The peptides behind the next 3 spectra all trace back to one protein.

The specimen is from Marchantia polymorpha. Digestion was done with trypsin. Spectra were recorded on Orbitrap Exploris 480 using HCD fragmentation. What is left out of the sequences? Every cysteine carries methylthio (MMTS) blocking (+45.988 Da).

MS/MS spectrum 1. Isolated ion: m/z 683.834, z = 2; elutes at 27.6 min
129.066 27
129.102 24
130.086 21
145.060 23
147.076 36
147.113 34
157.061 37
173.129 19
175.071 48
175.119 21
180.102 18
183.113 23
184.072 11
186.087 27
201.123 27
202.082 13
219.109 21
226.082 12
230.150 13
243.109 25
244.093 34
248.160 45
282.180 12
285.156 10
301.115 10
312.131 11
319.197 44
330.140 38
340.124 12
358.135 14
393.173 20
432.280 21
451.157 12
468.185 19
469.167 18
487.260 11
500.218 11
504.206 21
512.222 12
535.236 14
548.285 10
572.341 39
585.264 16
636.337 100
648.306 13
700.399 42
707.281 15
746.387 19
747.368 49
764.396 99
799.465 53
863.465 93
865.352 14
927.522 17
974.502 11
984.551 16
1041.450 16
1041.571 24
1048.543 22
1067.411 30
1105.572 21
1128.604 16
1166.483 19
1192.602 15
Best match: SSSGGQVQGM(ox)IATK (prob. 99%)
Assigned peaks:
129.102 y1-H2O
130.086 y1-NH3
145.060 int(SG)
147.076 a2
147.113 y1
157.061 b2-H2O
175.071 b2
184.072 int(SGG-H2O)
186.087 int(GQ)
202.082 int(SGG)
230.150 y2-H2O
243.109 int(GGQ)
244.093 b3-H2O
248.160 y2
285.156 int(GQV)
301.115 b4-H2O
319.197 y3
330.140 int(SGGQ)
358.135 b5-H2O
432.280 y4
487.260 y9-H2O++
504.206 b6
572.341 y6-CH4SO
585.264 b7-H2O
636.337 y6
700.399 y7-CH4SO
746.387 y7-H2O
747.368 y7-NH3
764.396 y7
799.465 y8-CH4SO
863.465 y8
927.522 y9-CH4SO
974.502 y9-NH3
984.551 y10-CH4SO
1041.571 y11-CH4SO
1048.543 y10
1105.572 y11
1128.604 y12-CH4SO
1192.602 y12
Probable co-eluting peptide: VTVSDSAGDSDEGK (2+), giving b2 201.123, y5 535.236, y7 707.281, y9 865.352, y11 1067.411, y12 1166.483

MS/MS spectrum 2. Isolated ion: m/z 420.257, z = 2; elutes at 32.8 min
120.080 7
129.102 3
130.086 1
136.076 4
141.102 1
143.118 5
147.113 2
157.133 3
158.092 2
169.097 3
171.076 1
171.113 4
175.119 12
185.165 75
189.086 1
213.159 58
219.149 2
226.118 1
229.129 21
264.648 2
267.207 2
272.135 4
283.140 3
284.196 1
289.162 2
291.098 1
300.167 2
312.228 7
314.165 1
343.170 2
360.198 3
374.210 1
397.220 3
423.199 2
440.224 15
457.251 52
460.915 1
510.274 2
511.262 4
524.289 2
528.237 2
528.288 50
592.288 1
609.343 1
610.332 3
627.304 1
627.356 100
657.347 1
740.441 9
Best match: VLVAPANR (prob. 99%)
Assigned peaks:
141.102 int(AP-CO)
143.118 int(VA-CO)
158.092 y1-NH3
169.097 int(AP)
171.113 int(VA)
175.119 y1
185.165 a2
213.159 b2
229.129 y4++
264.648 y5++
272.135 y2-NH3
283.140 int(PAN)
284.196 int(LVA)
289.162 y2
312.228 b3
343.170 y3-NH3
360.198 y3
440.224 y4-NH3
457.251 y4
511.262 y5-NH3
528.288 y5
610.332 y6-NH3
627.356 y6
740.441 y7

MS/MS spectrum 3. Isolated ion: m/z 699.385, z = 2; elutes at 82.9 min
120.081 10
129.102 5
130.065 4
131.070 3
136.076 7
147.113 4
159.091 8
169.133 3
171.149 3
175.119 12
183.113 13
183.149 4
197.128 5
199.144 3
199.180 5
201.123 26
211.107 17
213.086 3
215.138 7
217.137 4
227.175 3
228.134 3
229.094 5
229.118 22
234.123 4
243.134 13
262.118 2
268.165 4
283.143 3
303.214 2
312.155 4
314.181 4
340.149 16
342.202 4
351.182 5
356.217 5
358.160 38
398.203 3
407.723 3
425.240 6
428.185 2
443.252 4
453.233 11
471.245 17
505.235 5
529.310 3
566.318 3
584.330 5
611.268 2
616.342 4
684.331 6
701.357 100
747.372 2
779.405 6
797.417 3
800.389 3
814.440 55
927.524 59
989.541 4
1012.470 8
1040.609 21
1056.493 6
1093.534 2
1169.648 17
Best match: EVEIILPVNSER (prob. 99%)
Assigned peaks:
169.133 int(PV-CO)
175.119 y1
197.128 int(PV)
199.180 int(II-CO)
201.123 a2
211.107 b2-H2O
215.138 int(EI-CO)
227.175 int(II)
229.118 b2
243.134 int(EI)
340.149 b3-H2O
342.202 int(VEI)
351.182 y6++
356.217 int(EII)
358.160 b3
398.203 int(PVNS)
407.723 y7++
443.252 a4
453.233 b4-H2O
471.245 b4
505.235 y4
566.318 b5-H2O
584.330 b5
684.331 y6-NH3
701.357 y6
797.417 y7-NH3
814.440 y7
927.524 y8
1040.609 y9
1169.648 y10

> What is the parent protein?
Uncharacterized protein (AXG93_731s1190, A0A176VRU2).

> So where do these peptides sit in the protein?
VLVAPANR (650-657), EVEIILPVNSER (743-754), SSSGGQVQGMIATK (928-941).

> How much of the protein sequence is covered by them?
3%, that is 34 of 1149 residues.